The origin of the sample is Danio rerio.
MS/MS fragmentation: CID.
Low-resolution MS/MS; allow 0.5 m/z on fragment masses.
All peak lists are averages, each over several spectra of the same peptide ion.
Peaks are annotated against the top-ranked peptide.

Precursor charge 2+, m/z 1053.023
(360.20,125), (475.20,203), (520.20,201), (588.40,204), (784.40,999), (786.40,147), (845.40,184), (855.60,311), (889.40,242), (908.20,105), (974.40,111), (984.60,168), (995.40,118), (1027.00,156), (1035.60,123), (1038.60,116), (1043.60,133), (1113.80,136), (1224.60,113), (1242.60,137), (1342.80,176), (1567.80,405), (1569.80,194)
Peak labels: 784.40 y_7 | 1567.80 y_14 | 855.60 y_8 | 889.40 y_16++ | 588.40 y_5 | 475.20 y_4 | 520.20 b_5-H2O | 845.40 b_8-H2O | 984.60 y_9 | 1242.60 y_11 | 1113.80 y_10 | 360.20 y_3 | 1224.60 y_11-H2O | 974.40 b_9-H2O
Proposed sequence: EPTPLPEVEEEAPVIDANR (very high)
Mods: none; Formula: C91H145N23O34; Calculated monoisotopic mass: 2104.0324 Da; Residues whose order the peaks leave open: E1-T3, P4-L5, P6-V8, P13-V14, A17-R19